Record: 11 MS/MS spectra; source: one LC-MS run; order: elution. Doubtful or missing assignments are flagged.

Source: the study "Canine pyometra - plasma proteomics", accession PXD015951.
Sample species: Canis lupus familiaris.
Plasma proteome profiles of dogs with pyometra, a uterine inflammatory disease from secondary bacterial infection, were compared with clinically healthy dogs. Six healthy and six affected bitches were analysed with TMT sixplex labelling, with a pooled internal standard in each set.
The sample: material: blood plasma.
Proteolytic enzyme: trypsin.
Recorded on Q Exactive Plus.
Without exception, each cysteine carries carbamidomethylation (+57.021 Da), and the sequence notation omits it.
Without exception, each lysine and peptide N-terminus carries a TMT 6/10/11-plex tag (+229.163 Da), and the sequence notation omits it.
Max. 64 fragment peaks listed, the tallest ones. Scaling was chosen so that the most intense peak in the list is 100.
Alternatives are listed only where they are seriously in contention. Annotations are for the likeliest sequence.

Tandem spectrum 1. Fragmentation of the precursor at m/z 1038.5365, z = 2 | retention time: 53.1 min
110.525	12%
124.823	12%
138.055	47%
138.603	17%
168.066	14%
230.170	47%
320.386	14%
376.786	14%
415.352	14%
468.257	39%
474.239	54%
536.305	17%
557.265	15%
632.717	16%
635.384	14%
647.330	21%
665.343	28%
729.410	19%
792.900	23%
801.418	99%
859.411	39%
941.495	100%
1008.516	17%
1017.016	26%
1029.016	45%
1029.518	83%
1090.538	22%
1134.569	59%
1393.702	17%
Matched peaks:
mz,ion
536.31,y2
665.34,y3
1134.57,y7
801.42,y11++
474.24,b2
729.41,b4
941.50,b6
647.33,y3-H2O
792.90,y11-NH3++
1393.70,b10-NH3
1029.02,precursor-H2O++
1029.52,precursor-NH3++
468.26,DVRP internal
230.17,whole tag
Candidate: EDVRPDTPRDECK as its M+1 isotope - 75%; anything else - 25%

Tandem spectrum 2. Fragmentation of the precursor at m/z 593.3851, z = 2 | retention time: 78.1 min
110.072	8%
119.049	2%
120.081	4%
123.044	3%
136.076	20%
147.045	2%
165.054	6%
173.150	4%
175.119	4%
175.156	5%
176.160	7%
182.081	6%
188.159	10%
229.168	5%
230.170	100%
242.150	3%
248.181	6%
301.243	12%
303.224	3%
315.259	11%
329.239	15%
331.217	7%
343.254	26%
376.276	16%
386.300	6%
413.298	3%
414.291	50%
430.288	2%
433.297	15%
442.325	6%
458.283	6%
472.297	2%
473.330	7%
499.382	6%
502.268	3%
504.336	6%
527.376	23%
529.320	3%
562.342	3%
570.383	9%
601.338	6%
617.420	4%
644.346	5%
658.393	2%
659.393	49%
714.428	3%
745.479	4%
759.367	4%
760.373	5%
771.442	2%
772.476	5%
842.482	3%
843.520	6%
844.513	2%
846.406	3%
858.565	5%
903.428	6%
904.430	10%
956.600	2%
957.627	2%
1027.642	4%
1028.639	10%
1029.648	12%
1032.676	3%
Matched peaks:
mz,ion
376.28,y1
433.30,y2
562.34,y3
659.39,y4
772.48,y5
843.52,y6
343.25,b1
414.29,b2
527.38,b3
315.26,a1
386.30,a2
499.38,a3
230.17,whole tag
Candidate: LAIPEGK - 99%
Modifications: only the fixed ones; Order not shown by the fragments: none

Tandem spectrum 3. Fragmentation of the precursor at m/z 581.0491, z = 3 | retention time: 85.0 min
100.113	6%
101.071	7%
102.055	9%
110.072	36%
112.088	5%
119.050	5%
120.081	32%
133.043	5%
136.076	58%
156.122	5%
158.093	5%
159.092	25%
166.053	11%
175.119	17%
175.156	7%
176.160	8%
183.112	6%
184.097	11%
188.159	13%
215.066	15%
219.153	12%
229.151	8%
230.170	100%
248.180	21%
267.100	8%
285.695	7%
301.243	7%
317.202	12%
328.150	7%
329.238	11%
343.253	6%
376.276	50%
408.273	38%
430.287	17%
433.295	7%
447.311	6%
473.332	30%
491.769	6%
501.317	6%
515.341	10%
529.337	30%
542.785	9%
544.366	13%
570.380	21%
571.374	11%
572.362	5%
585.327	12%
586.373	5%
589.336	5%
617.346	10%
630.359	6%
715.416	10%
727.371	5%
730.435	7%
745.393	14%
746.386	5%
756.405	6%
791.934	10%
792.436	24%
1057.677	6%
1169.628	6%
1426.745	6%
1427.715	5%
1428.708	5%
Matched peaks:
mz,ion
376.28,y1
473.33,y2
570.38,y3
285.70,y3++
343.25,b1
408.27,b3++
1057.68,b5
529.34,b5++
586.37,KDI internal
715.42,KDIE internal
102.06,imm(E)
230.17,whole tag
Candidate: LKDIEIPPK as its M+1 isotope - 99%
Modifications: only the fixed ones; Order not shown by the fragments: K2-D3, I4-E5

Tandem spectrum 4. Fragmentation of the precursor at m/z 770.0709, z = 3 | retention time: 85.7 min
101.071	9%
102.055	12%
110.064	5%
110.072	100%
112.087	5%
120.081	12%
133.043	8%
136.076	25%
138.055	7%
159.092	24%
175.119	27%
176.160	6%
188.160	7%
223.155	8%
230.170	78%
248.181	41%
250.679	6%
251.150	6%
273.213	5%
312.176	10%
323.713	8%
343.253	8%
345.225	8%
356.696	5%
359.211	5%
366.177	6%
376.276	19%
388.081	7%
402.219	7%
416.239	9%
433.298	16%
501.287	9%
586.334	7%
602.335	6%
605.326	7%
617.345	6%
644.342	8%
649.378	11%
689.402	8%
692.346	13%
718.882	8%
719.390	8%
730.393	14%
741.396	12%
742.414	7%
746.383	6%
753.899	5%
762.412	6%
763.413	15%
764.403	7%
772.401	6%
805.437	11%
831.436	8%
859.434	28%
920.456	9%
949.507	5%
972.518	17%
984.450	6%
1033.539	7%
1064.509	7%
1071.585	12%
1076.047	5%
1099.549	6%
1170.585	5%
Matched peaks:
mz,ion
175.12,y1
312.18,y2
984.45,y8
402.22,b2
501.29,b3
602.34,b4
730.39,b5
859.43,b6
972.52,b7
1071.59,b8
718.88,b11++
692.35,y6-CH4SO
920.46,y8-CH4SO
1033.54,y9-CH4SO
831.44,a6
366.18,HLD internal
101.07,imm(Q)
102.06,imm(E)
110.07,imm(H)
112.09,imm(R-NH3)
230.17,whole tag
719.39,b11++ isotope
Candidate: DGVTQELVHLDLPAM[+15.9949]EHR as its M+3 isotope - 90%; DGVTQELVHLDLP[+15.9949]AMEHR as its M+3 isotope - 10%
The site of the modification is ambiguous.
Modifications: oxidation on M15; Order not shown by the fragments: D1-G2, H9-L10, L12-E16

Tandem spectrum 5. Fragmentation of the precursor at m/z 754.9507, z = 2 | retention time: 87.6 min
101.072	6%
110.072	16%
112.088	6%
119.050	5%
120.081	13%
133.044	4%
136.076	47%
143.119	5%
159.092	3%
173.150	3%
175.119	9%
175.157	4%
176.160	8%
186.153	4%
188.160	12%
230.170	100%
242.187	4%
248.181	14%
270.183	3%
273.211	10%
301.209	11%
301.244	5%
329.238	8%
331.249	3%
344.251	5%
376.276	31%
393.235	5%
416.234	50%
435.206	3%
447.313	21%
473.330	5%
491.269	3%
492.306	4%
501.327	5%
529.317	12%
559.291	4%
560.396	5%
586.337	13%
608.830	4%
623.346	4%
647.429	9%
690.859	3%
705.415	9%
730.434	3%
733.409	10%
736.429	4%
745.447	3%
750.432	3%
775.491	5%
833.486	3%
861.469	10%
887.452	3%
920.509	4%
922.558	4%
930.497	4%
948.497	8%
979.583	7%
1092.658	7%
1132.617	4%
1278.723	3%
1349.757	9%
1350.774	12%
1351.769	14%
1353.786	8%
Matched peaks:
mz,ion
376.28,y1
447.31,y2
560.40,y3
647.43,y4
775.49,y5
922.56,y6
979.58,y7
1092.66,y8
301.21,b1
416.23,b2
529.32,b3
586.34,b4
733.41,b5
861.47,b6
948.50,b7
1132.62,b9
930.50,b7-H2O
273.21,a1
501.33,a3
705.42,a5
920.51,a7
745.45,precursor-H2O++
101.07,imm(Q)
120.08,imm(F)
230.17,whole tag
Candidate: ADLGFQSIAK as its M+1 isotope - 99%
Modifications: only the fixed ones; Order not shown by the fragments: none

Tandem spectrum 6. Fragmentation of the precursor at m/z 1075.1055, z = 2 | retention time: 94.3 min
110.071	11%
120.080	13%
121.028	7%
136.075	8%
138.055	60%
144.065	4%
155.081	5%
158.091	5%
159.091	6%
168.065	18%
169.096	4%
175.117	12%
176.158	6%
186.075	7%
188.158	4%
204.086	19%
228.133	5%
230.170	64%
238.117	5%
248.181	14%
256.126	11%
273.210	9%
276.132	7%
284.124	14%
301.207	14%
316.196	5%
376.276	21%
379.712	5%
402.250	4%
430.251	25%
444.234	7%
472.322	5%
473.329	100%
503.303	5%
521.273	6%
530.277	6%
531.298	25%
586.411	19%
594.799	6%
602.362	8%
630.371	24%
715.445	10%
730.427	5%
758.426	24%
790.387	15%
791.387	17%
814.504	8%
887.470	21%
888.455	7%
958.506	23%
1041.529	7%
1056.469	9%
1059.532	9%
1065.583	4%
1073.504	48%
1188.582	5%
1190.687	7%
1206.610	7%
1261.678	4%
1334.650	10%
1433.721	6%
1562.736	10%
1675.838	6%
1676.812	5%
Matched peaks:
mz,ion
376.28,y1
473.33,y2
586.41,y3
715.45,y4
1190.69,y8
301.21,b1
430.25,b2
531.30,b3
630.37,b4
758.43,b5
887.47,b6
958.51,b7
1206.61,b9
1041.53,b8-H2O
273.21,a1
402.25,a2
503.30,a3
730.43,a5
1065.58,precursor-H2O++
228.13,VQ internal
120.08,imm(F)
230.17,whole tag
Candidate: AETVQEATFQVELPK as its M+1 isotope - 99%
Modifications: only the fixed ones; Order not shown by the fragments: T8-F9, Q10-V11

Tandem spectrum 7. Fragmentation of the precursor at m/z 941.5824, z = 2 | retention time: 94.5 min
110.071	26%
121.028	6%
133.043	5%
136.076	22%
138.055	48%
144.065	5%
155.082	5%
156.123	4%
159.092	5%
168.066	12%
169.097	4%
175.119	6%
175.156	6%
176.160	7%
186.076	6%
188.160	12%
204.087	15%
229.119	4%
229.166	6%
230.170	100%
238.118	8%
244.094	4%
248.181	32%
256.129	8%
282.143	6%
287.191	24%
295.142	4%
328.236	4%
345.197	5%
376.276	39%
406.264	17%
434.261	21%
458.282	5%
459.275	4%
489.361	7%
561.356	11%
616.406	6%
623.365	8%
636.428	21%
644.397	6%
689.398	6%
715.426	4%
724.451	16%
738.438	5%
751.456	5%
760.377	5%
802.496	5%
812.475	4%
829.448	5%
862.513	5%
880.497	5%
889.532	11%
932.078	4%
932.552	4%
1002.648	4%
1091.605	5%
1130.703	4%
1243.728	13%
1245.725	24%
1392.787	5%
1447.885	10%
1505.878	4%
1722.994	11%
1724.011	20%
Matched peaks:
mz,ion
376.28,y1
489.36,y2
636.43,y3
751.46,y4
880.50,y5
1447.89,y8
724.45,y8++
287.19,b1
434.26,b2
644.40,b4
1130.70,b6
1245.73,b7
623.37,b7++
1392.79,b8
1505.88,b9
406.26,a2
616.41,a4
932.08,precursor-H2O++
812.48,PIKED internal
230.17,whole tag
Candidate: GFPIKEDFLK as its M+1 isotope - 99%
Modifications: only the fixed ones; Order not shown by the fragments: P3-I4

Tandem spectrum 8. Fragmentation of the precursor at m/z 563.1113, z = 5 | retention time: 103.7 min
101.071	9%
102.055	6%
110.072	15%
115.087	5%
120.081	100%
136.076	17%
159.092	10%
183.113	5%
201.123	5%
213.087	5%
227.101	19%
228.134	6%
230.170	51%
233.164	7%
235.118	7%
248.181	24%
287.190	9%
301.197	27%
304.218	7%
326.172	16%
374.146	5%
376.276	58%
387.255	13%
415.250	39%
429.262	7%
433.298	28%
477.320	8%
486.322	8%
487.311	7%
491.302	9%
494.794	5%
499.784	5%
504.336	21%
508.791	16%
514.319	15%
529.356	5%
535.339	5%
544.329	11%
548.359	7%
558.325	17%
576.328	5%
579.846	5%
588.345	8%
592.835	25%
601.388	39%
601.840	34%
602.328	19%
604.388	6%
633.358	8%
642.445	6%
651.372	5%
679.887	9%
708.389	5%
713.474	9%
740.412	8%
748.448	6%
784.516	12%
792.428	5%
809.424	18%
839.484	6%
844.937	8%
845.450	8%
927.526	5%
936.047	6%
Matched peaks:
mz,ion
376.28,y1
504.34,y2
601.39,y3
301.20,y3++
748.45,y4
508.79,b7++
558.33,b8++
601.84,b9++
651.37,b10++
679.89,b11++
708.39,b12++
809.42,b14++
844.94,b15++
486.32,y2-H2O
499.78,b7-H2O++
592.84,b9-H2O++
228.13,IN internal
101.07,imm(Q)
102.06,imm(E)
120.08,imm(F)
230.17,whole tag
Candidate: ERPGLFSVSVGGSDAFINFPQK as its M+1 isotope - 95%; ERPGLFSVSVGGSDAFIN[+0.9840]FPQK - 5%
A deamidated peptide is hard to tell from a heavier isotope of the unmodified one.
Modifications: only the fixed ones; Order not shown by the fragments: E1-S7, S13-D14, F16-N18

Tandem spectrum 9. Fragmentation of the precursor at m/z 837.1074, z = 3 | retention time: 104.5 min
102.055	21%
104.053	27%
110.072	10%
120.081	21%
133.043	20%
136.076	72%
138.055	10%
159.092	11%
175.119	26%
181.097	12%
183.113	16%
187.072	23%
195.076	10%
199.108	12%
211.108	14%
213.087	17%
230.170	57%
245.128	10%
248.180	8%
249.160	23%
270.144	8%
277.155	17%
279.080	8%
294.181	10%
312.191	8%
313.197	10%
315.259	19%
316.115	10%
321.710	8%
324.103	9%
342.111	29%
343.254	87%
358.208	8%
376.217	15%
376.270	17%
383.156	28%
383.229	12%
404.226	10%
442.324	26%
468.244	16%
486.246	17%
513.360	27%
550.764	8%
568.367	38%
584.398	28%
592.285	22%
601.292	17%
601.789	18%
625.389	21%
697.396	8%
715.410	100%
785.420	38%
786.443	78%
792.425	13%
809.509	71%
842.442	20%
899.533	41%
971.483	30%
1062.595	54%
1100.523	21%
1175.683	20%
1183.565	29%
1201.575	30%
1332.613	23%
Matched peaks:
mz,ion
175.12,y1
404.23,y4
715.41,y7
358.21,y7++
786.44,y8
899.53,y9
1062.60,y10
1175.68,y11
343.25,b1
568.37,b3
625.39,b4
785.42,b5
842.44,b6
971.48,b7
1100.52,b8
1201.58,b9
1332.61,b10
245.13,y2-NH3
697.40,y7-H2O
1183.57,b9-H2O
315.26,a1
181.10,PT-H2O internal
187.07,GE internal
199.11,PT internal
249.16,IY-CO internal
270.14,APT internal
277.16,IY internal
294.18,PTL-H2O internal
312.19,PTL internal
316.12,GEQ[+0.9840] internal
383.23,LAPT internal
102.06,imm(E)
104.05,imm(M)
133.04,imm(C(cam))
136.08,imm(Y)
230.17,whole tag
Candidate: LPQGCGEQ[+0.9840]TMIYLAPTLAASR as its M+2 isotope - 90%
Modifications: deamidation on Q8; Order not shown by the fragments: P2-Q3, P15-L17, A18-S20

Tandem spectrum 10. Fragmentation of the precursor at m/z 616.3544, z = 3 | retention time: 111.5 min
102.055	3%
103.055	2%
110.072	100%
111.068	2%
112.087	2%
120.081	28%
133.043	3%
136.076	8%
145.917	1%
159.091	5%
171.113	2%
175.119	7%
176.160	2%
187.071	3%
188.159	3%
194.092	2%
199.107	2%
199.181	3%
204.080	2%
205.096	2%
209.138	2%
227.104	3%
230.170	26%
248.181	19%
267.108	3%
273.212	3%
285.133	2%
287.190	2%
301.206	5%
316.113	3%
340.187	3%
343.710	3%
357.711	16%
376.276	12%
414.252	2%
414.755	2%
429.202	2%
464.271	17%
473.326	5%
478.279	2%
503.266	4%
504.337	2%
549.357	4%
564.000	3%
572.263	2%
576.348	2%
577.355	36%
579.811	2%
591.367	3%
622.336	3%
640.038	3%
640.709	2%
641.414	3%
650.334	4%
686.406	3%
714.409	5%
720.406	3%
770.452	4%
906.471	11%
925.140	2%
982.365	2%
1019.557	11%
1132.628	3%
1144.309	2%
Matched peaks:
mz,ion
175.12,y1
478.28,y4
591.37,y5
720.41,y6
906.47,y8
1019.56,y9
1132.63,y10
301.21,b1
464.27,b2
577.36,b3
714.41,b4
357.71,b4++
414.25,b5++
273.21,a1
549.36,a3
171.11,LG internal
187.07,GE internal
205.10,GF internal
316.11,GEE internal
102.06,imm(E)
110.07,imm(H)
112.09,imm(R-NH3)
120.08,imm(F)
136.08,imm(Y)
230.17,whole tag
414.76,b5++ isotope
Candidate: AYLHILGEELGFVR as its M+1 isotope - 99%
Modifications: only the fixed ones; Order not shown by the fragments: G7-E8, G11-V13

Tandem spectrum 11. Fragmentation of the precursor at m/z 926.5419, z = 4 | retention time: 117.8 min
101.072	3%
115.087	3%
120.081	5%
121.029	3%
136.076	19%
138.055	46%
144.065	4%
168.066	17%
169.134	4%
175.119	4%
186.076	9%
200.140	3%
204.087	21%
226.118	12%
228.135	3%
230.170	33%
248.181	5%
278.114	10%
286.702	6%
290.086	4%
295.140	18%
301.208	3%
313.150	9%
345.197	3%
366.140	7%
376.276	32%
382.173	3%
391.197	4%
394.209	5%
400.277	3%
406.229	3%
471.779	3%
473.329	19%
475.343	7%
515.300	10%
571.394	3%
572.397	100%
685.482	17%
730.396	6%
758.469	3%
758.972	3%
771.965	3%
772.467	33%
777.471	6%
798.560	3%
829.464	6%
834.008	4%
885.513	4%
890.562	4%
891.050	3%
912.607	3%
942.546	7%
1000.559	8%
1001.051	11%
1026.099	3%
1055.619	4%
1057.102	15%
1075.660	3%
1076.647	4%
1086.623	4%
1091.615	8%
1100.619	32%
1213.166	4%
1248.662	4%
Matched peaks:
mz,ion
376.28,y1
475.34,y2
572.40,y3
286.70,y3++
685.48,y4
798.56,y5
912.61,y6
1075.66,y7
301.21,b1
400.28,b2
515.30,b3
730.40,b5
829.46,b6
942.55,b7
1055.62,b8
772.47,b10++
885.51,b12++
1000.56,b14++
1057.10,b15++
1100.62,b16++
1091.62,b16-H2O++
200.14,NL-CO internal
228.14,NL internal
278.11,YN internal
391.20,YNL internal
101.07,imm(Q)
136.08,imm(Y)
230.17,whole tag
Candidate: AVDQSVLLMKPETELSP[+15.9949]QSVYNLLPVK as its M+1 isotope - 90%
Modifications: oxidation on P17; Order not shown by the fragments: Q4-S5, M9-K10, P11-E12, T13-E14, P17-V20